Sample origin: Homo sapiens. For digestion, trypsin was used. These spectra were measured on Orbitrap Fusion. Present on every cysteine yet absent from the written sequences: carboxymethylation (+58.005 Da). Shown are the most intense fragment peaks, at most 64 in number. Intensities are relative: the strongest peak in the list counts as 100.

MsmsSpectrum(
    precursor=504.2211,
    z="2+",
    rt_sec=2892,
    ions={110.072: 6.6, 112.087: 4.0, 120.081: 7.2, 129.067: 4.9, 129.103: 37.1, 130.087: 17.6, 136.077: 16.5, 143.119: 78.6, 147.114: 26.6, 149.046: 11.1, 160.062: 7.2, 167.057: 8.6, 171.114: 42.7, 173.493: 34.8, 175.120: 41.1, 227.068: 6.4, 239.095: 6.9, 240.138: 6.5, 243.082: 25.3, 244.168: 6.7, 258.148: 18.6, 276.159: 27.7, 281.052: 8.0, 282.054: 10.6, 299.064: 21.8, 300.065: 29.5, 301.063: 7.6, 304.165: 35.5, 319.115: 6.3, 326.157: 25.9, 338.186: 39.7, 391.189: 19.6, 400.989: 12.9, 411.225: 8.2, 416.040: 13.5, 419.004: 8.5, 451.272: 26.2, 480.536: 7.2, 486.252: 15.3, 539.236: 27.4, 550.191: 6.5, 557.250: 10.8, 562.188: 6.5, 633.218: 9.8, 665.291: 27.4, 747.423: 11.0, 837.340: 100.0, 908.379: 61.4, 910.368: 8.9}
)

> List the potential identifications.
VAGDCLDEK
How sure: 99%

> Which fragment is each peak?
ion	m/z
internal AG	129.067
y1-H2O	129.103
y1-NH3	130.087
a2	143.119
y1	147.114
b2	171.114
y2-H2O	258.148
y2	276.159
y3	391.189
y5	665.291
y7	837.340
y8	908.379

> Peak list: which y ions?
y1, y2, y3, y5, y7 and y8.

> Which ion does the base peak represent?
m/z 837.340 corresponds to y7, i.e. the last 7 residues (GDCLDEK), charge 1+.

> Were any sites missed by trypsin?
Missed sites: 0.